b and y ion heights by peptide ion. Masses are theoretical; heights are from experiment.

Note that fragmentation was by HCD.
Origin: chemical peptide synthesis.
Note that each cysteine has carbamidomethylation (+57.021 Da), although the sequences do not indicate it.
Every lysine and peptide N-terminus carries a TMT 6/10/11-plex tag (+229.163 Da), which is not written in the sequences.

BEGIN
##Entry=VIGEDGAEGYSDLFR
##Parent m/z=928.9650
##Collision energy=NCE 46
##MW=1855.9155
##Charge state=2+
#m/z, 相対強度, 帰属
1114.516, 190, y10
1057.536, 100, b9
1000.515, 80, b8
986.458, 20, y8
871.472, 130, b7
857.415, 170, y7
800.435, 300, b6
743.414, 230, b5
637.330, 30, y5
628.387, 150, b4
550.298, 60, y4
499.344, 110, b3
442.323, 260, b2
435.271, 740, y3
329.239, 1000, b1
322.187, 150, y2
175.119, 940, y1
END

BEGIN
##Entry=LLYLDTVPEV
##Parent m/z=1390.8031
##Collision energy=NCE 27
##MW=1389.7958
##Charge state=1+
#m/z, 相対強度, 帰属
1273.724, 50, b9
1047.629, 1000, b7
948.560, 400, b6
847.513, 270, b5
732.486, 130, b4
619.402, 110, b3
456.338, 80, b2
344.182, 30, y3
343.254, 40, b1
END

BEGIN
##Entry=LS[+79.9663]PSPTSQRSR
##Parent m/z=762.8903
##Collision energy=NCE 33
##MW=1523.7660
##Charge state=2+
#m/z, 相対強度, 帰属
1182.526, 100, y10
1015.528, 1000, y9
831.443, 350, y7
694.337, 70, b4
675.834, 70, b10 2+
633.343, 110, y5
591.767, 90, y10 2+
546.311, 50, y4
510.253, 540, b2
508.268, 370, y9 2+
418.252, 90, y3
343.254, 670, b1
262.151, 190, y2
175.119, 260, y1
END

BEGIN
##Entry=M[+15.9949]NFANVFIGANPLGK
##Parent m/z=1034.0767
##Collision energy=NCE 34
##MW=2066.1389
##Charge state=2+
#m/z, 相対強度, 帰属
1690.948, 40, y14
1576.905, 40, y13
1429.836, 90, y12
1424.719, 70, b11
1358.799, 120, y11
1310.677, 40, b10
1244.756, 110, y10
1239.639, 40, b9
1182.618, 80, b8
1145.688, 390, y9
1069.534, 140, b7
998.620, 270, y8
922.465, 160, b6
885.536, 660, y7
828.514, 130, y6
823.397, 180, b5
757.477, 300, y5
709.354, 80, b4
643.434, 1000, y4
638.317, 90, b3
491.249, 60, b2
433.297, 500, y2
377.206, 90, b1
376.276, 290, y1
END

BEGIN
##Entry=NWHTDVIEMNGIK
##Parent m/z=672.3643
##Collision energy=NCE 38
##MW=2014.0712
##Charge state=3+
#m/z, 相対強度, 帰属
1095.578, 10, b7
1033.591, 20, y7
982.494, 30, b6
920.507, 70, y6
883.426, 90, b5
791.465, 100, y5
768.399, 10, b4
667.351, 60, b3
660.424, 140, y4
612.814, 60, b8 2+
548.293, 50, b7 2+
546.381, 160, y3
530.292, 70, b2
491.751, 300, b6 2+
489.360, 60, y2
442.217, 1000, b5 2+
384.703, 100, b4 2+
376.276, 270, y1
344.213, 40, b1
334.179, 110, b3 2+
END

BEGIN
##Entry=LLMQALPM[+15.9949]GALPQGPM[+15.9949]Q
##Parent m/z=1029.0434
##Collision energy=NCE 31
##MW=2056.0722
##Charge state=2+
#m/z, 相対強度, 帰属
1609.901, 20, b13
1384.789, 240, b11
1271.705, 160, b10
1200.668, 40, b9
1158.528, 30, y11
1143.647, 20, b8
996.611, 20, b7
899.559, 1000, b6
786.474, 370, b5
715.437, 130, b4
673.297, 900, y6
587.379, 80, b3
576.245, 40, y5
456.338, 80, b2
448.186, 320, y4
391.165, 280, y3
343.254, 40, b1
294.112, 70, y2
147.076, 20, y1
END

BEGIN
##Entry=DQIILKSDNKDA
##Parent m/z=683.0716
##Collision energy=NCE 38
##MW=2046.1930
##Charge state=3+
#m/z, 相対強度, 帰属
1348.784, 30, y8
1235.700, 30, y7
878.442, 230, y6
852.009, 40, y11 2+
812.508, 200, b5
791.410, 70, y5
787.980, 30, y10 2+
743.438, 50, b9 2+
731.438, 100, y9 2+
699.424, 450, b4
686.416, 270, b8 2+
676.383, 480, y4
674.895, 90, y8 2+
628.903, 50, b7 2+
618.353, 80, y7 2+
586.340, 650, b3
585.387, 140, b6 2+
562.340, 110, y3
473.256, 810, b2
345.197, 1000, b1
END

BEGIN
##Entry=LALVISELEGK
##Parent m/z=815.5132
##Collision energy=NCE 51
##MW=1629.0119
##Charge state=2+
#m/z, 相対強度, 帰属
891.498, 20, y6
826.560, 10, b6
739.528, 30, b5
675.424, 30, y4
626.444, 170, b4
562.340, 40, y3
527.375, 510, b3
433.297, 130, y2
414.291, 1000, b2
376.276, 60, y1
343.254, 770, b1
END

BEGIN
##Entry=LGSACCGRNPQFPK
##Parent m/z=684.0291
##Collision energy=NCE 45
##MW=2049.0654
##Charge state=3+
#m/z, 相対強度, 帰属
1091.529, 30, b8
935.428, 90, b7
878.406, 80, b6
854.416, 30, y13 2+
845.508, 130, y5
718.376, 210, b5
715.845, 50, b11 2+
620.397, 190, y3
603.289, 40, b9 2+
558.345, 270, b4
546.268, 90, b8 2+
487.308, 260, b3
473.328, 1000, y2
400.276, 120, b2
376.276, 480, y1
343.254, 220, b1
237.168, 30, y2 2+
END

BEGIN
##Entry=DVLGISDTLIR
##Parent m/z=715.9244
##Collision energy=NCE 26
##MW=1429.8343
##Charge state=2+
#m/z, 相対強度, 帰属
1256.730, 179, b10
1143.646, 143, b9
1086.652, 179, y10
987.583, 214, y9
929.514, 786, b7
874.499, 250, y8
817.478, 36, y7
814.487, 36, b6
727.455, 143, b5
704.394, 107, y6
614.371, 71, b4
557.350, 250, b3
502.335, 1000, y4
444.266, 250, b2
345.197, 250, b1
175.119, 322, y1
END